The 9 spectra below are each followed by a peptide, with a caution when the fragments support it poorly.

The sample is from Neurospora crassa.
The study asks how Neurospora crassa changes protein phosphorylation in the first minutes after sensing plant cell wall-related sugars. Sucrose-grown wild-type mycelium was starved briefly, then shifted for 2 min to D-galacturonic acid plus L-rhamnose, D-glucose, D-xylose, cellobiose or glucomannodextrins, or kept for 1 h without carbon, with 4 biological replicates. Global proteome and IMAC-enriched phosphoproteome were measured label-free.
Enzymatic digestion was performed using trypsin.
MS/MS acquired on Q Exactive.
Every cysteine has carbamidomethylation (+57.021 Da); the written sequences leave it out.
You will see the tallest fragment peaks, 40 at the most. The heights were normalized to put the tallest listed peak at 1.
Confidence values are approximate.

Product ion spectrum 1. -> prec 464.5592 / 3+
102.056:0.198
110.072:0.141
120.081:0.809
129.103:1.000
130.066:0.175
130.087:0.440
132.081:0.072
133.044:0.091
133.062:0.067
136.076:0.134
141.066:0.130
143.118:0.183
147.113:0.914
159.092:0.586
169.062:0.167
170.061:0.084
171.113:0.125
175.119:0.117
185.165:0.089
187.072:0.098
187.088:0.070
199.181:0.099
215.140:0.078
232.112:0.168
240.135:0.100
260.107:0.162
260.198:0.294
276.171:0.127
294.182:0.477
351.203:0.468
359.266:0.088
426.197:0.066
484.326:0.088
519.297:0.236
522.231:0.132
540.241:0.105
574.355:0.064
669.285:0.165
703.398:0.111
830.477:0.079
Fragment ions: 102.056: a1, 129.103: y1-H2O, 130.087: y1-NH3, 133.044: imm C(cam), 147.113: y1, 159.092: imm W, 169.062: b2-H2O, 187.072: b2, 260.198: y2, 359.266: y3, 519.297: y4, 540.241: b6-H2O, 669.285: b7-H2O
Rank 1: EGGEKGEWCVLK
Assignment confidence: 90%

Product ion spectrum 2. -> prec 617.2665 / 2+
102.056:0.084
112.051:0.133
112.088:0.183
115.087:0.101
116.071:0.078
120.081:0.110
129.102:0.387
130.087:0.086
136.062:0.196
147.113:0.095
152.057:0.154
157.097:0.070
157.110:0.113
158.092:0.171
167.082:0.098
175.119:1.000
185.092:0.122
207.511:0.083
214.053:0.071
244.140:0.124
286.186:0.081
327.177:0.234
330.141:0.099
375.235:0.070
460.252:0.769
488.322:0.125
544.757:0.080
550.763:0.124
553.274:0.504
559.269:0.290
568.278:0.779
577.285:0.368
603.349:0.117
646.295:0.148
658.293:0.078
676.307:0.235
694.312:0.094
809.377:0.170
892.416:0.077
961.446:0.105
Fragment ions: 112.088: imm R-NH3, 120.081: imm F, 157.110: y1-H2O, 158.092: y1-NH3, 175.119: y1, 244.140: b2, 327.177: b3-H3PO4, 330.141: y3-NH3, 460.252: y4, 568.278: precursor-H3PO4 2+, 676.307: b6-H3PO4, 809.377: y7, 892.416: y8-H3PO4, 961.446: b9-H3PO4
Rank 1: RST(ph)FSDIGDR
Assignment confidence: 85%
Next best: something unlisted (prob. 15%)

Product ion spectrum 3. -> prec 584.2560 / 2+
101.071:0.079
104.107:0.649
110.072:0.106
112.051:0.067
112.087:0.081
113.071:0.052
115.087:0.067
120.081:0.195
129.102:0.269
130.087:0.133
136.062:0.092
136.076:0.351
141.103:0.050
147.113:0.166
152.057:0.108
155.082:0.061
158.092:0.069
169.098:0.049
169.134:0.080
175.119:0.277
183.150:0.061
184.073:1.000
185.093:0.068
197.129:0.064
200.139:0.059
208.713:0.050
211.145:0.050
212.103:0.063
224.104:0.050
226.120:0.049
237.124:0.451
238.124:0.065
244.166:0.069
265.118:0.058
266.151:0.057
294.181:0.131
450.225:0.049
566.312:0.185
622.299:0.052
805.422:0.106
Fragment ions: 101.071: imm Q, 120.081: imm F, 129.102: y1-H2O, 130.087: y1-NH3, 136.076: imm Y, 147.113: y1, 237.124: a2, 265.118: b2, 294.181: y2, 805.422: y7-H3PO4
Rank 1: TYS(ph)QNSLFK
Assignment confidence: 60%
Next best: TYSQNS(ph)LFK (prob. 25%)
The fragments leave the site open.

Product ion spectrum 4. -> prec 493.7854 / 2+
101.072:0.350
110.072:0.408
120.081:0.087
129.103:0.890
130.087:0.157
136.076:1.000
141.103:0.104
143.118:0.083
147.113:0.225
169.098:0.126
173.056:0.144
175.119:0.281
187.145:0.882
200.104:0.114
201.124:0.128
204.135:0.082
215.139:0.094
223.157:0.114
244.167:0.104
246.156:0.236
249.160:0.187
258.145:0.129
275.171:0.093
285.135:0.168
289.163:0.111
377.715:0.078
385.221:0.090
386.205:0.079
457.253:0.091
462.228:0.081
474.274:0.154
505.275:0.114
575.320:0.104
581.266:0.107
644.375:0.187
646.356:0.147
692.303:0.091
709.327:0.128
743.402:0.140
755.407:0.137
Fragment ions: 101.072: imm Q, 129.103: y1-H2O, 130.087: y1-NH3, 147.113: y1, 187.145: a2, 215.139: b2, 258.145: y2-NH3, 275.171: y2, 385.221: y3-H2O, 386.205: y3-NH3, 474.274: y4, 644.375: y6, 755.407: y7-NH3
Rank 1: TLQGIAQQK
Assignment confidence: 99%

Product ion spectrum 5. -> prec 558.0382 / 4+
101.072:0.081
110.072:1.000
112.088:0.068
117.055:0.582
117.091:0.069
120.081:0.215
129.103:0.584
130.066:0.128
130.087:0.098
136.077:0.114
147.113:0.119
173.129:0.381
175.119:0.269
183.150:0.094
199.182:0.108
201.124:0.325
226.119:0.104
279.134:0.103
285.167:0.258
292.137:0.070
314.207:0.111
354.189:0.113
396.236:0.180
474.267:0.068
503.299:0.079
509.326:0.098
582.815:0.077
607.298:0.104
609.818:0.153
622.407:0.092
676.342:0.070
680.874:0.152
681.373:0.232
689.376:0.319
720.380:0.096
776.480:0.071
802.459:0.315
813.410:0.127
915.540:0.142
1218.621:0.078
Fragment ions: 110.072: imm H, 112.088: imm R-NH3, 120.081: imm F, 129.103: y1-H2O, 130.087: y1-NH3, 147.113: y1, 396.236: b4-H3PO4, 509.326: b5-H3PO4, 607.298: b5, 609.818: y11 2+, 622.407: b6-H3PO4, 676.342: b12-H2O 2+, 720.380: b6, 776.480: b8-H3PO4, 1218.621: y11
Rank 1: ARS(ph)VLLPGHPNFRPTSASNK
Assignment confidence: 90%

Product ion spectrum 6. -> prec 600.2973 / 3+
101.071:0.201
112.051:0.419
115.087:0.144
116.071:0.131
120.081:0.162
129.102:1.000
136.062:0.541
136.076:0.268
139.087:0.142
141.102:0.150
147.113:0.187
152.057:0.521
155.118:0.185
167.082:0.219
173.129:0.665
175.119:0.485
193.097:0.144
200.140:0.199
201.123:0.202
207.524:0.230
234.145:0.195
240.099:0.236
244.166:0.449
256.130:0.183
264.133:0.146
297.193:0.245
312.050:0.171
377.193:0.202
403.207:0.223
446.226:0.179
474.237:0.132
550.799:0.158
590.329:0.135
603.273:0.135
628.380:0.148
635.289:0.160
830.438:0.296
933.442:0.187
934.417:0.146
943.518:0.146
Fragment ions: 129.102: y1-H2O, 147.113: y1, 173.129: a2, 201.123: b2, 244.166: y2
Rank 1: TVAKPAKS(ph)PITAET(ph)PK
Assignment confidence: 30%
Next best: TVAKPAKS(ph)PIT(ph)AETPK (prob. 20%); TVAKPAKSPIT(ph)AET(ph)PK (prob. 5%); something unlisted (prob. 45%)
The fragments leave the site open.

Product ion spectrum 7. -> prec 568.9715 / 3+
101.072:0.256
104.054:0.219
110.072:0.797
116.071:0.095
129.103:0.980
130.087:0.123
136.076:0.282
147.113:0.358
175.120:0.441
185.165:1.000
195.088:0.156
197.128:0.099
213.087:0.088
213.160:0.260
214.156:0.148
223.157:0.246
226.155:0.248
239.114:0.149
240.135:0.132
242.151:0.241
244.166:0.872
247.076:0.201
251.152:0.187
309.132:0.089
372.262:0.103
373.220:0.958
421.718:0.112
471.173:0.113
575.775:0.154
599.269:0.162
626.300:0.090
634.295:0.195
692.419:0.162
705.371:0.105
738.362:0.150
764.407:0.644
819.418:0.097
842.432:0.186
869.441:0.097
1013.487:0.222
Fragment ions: 101.072: imm Q, 110.072: imm H, 129.103: y1-H2O, 130.087: y1-NH3, 147.113: y1, 185.165: a2, 195.088: HG internal, 213.087: PD internal, 213.160: b2, 226.155: y2-H2O, 239.114: TH internal, 242.151: y4-H2O 2+, 244.166: y2, 251.152: y4 2+, 309.132: HGN internal, 372.262: y3, 421.718: y7 2+, 471.173: PDEE internal, 575.775: y10 2+, 599.269: PDEEK internal, 626.300: y11 2+, 692.419: b6, 738.362: y13-NH3 2+, 842.432: y7, 1013.487: y9
Rank 1: VLQITHGNPDEEKPK
Assignment confidence: 99%

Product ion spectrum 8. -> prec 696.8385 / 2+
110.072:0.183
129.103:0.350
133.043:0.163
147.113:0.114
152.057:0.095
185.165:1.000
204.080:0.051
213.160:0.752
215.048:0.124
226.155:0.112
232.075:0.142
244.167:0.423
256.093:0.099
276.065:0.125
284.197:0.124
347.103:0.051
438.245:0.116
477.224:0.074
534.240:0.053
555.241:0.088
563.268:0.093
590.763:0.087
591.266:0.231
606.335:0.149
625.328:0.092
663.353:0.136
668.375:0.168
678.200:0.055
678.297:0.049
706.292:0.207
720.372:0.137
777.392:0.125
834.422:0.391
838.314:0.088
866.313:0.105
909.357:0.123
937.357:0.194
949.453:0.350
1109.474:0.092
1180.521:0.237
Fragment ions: 110.072: imm H, 129.103: y1-H2O, 133.043: imm C(cam), 147.113: y1, 185.165: a2, 204.080: AC-CO internal, 213.160: b2, 226.155: y2-H2O, 232.075: AC internal, 244.167: y2, 276.065: CD internal, 284.197: b3, 347.103: ACD internal, 438.245: y4, 555.241: y12 2+, 590.763: y13 2+, 606.335: y6, 663.353: y7, 720.372: y8, 777.392: y9, 834.422: y10, 949.453: y11, 1109.474: y12, 1180.521: y13
Rank 1: IVACDGGGGPAGHPK
Assignment confidence: 99%

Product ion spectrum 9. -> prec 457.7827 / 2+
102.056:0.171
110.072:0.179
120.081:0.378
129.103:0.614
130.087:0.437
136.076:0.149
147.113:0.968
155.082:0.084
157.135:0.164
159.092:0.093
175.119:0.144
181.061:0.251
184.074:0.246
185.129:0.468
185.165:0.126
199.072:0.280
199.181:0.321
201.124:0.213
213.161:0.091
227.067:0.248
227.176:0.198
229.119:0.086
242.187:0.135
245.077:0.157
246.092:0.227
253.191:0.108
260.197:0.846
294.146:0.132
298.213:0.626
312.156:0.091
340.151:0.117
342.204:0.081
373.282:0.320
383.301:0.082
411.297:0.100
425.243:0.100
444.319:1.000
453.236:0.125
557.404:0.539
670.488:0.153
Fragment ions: 102.056: a1, 129.103: y1-H2O, 130.087: y1-NH3, 147.113: y1, 157.135: LA-CO internal, 185.129: LA internal, 199.181: LL-CO internal, 201.124: DL-CO internal, 227.067: b2-H2O, 227.176: LL internal, 229.119: DL internal, 242.187: y2-H2O, 245.077: b2, 260.197: y2, 298.213: LLA internal, 340.151: b3-H2O, 342.204: DLL internal, 373.282: y3, 411.297: LLAL internal, 444.319: y4, 453.236: b4-H2O, 557.404: y5, 670.488: y6
Rank 1: EDLLALLK
Assignment confidence: 99%